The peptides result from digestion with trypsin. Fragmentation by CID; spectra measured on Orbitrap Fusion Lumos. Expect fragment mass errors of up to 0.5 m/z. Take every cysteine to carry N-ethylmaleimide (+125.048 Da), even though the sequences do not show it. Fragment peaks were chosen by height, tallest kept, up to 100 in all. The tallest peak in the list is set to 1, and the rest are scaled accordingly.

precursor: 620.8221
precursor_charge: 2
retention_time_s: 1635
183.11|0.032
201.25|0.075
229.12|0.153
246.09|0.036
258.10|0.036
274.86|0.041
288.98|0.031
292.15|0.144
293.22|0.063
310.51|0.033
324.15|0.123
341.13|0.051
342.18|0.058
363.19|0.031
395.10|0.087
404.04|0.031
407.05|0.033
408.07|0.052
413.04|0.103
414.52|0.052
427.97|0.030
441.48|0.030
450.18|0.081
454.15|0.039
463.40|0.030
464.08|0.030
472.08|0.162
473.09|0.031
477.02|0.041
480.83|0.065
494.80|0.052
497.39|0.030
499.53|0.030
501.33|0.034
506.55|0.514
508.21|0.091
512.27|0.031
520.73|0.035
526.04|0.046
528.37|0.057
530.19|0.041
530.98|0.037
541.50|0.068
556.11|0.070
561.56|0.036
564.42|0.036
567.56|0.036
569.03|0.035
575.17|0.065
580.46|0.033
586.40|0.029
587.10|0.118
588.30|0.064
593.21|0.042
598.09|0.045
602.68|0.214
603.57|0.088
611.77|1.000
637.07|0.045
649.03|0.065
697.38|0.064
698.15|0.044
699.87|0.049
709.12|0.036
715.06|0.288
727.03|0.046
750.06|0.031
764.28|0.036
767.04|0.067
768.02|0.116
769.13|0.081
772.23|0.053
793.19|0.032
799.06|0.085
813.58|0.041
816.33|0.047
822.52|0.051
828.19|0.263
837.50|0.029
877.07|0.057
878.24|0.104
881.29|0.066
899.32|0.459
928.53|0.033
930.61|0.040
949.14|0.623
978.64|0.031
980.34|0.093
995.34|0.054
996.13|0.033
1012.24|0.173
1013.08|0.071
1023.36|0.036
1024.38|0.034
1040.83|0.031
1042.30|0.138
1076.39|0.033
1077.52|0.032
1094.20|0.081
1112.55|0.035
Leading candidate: EVIALQDMGHK
How sure: 0.99
Modifications: none | Backbone bonds with an ion: 8 of 10 | Precursor neutral mass: 1239.630 Da
Peak labels:
341.13 → y3
472.08 → y4
587.10 → y5
715.06 → y6
828.19 → y7
899.32 → y8
450.18 → y8++
1012.24 → y9
506.55 → y9++
229.12 → b2
413.04 → b4
526.04 → b5
1094.20 → b10
569.03 → y5-H2O
881.29 → y8-H2O
995.34 → y9-NH3
324.15 → b3-H2O
395.10 → b4-H2O
508.21 → b5-H2O
637.07 → b6-NH3
1076.39 → b10-H2O
611.77 → p-H2O++
473.09 → y4 iso1
1013.08 → y9 iso1